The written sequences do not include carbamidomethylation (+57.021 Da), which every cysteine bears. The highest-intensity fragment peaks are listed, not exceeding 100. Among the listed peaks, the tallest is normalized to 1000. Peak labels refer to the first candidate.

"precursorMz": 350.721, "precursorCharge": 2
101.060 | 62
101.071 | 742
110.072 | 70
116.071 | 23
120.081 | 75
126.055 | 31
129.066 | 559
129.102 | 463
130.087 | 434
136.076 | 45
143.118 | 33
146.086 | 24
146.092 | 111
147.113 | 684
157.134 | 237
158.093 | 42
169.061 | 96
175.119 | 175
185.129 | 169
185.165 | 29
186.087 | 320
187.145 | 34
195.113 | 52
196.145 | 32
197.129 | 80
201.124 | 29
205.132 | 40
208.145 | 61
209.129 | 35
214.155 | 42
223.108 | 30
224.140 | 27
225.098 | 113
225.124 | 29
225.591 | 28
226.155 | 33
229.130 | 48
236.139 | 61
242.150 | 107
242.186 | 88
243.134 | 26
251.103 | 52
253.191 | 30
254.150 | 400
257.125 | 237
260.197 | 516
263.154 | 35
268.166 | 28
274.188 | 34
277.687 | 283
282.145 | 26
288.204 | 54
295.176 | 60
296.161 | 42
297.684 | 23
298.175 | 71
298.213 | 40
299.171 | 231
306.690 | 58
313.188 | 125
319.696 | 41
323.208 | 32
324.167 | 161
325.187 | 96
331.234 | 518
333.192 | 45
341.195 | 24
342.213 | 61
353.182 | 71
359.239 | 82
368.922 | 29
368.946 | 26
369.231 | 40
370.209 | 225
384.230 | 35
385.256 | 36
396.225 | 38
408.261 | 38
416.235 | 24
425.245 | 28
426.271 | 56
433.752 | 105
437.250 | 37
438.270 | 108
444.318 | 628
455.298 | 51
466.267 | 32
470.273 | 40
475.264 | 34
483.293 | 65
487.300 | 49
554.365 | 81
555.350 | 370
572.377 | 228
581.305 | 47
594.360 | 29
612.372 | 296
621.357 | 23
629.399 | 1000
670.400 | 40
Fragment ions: a2 (101.071); b2 (129.066); y1-H2O (129.102); y1-NH3 (130.087); y1 (147.113); internal-LA-CO (157.134); internal-GQ-CO (158.093); internal-LA (185.129); internal-GQ (186.087); internal-QL-CO (214.155); a3 (229.130); internal-QL (242.150); y2-H2O (242.186); b3 (257.125); y2 (260.197); internal-LAL (298.213); internal-GQL (299.171); y6-NH3++ (306.690); internal-QLA (313.188); y3 (331.234); a4 (342.213); b4-NH3 (353.182); b4 (370.209); internal-QLAL (426.271); y4 (444.318); y5-NH3 (555.350); y5 (572.377); y6-NH3 (612.372); y6 (629.399)
Best hit: AGQLALK
Estimated confidence: 0.99
Next best: none
Modified residues: none
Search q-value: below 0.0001

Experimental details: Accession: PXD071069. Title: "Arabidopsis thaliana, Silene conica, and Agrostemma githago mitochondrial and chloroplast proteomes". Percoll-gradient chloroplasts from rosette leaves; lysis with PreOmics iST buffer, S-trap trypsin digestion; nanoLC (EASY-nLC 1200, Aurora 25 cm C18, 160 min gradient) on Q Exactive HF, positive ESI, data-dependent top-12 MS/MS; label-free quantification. Conditions of this sample: organism: Arabidopsis thaliana; strain: Col-0; material: purified chloroplasts from rosette leaves; time: about 9 weeks after sowing; medium: potting mix, short day (10 h light); extract: PreOmics iST lysis, S-trap tryptic digest. Enzymatic digestion was performed using trypsin. Instrument = Q Exactive HF; fragmentation = HCD.